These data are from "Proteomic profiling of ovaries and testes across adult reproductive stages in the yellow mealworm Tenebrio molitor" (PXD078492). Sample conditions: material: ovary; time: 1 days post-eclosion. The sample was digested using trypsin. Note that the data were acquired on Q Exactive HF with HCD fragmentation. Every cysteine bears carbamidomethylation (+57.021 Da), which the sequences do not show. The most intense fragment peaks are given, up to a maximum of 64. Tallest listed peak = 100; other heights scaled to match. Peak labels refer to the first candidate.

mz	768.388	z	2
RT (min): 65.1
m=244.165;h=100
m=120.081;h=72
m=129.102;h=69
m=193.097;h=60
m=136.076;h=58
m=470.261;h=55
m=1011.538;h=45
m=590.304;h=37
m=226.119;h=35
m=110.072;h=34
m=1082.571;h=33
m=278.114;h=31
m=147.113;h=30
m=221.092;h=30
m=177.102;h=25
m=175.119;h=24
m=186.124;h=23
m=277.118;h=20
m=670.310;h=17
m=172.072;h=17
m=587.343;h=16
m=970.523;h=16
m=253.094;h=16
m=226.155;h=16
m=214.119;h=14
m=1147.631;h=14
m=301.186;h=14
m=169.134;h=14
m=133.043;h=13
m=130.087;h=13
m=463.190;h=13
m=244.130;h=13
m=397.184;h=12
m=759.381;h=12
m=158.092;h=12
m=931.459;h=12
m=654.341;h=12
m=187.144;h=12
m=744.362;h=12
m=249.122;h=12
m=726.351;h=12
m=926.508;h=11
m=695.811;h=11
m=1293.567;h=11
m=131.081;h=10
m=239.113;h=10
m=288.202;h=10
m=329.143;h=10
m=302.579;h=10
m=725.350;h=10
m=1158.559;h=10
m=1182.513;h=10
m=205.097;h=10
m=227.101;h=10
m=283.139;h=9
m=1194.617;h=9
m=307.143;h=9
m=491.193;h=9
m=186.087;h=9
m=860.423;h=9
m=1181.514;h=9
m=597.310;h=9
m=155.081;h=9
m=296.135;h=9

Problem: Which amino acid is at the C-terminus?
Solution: Lysine (K)

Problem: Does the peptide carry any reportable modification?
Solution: No.

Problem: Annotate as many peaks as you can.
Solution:
y1-H2O: 129.102
y1-NH3: 130.087
y1: 147.113
b2: 172.072
y2-H2O: 226.155
y2: 244.165
GPQ internal: 283.139
NGPQ internal: 397.184
y4: 470.261
y11-NH3++: 597.310
y12++: 654.341
precursor-H2O++: 759.381
y9: 1011.538
y10: 1082.571

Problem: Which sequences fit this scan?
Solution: GNGPQAGEELLPEPK 99%

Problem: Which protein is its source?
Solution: ubiquitinyl hydrolase 1 (GEV33_008832, A0A8J6HFV1), residues 367 to 381.

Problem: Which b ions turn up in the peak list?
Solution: b2.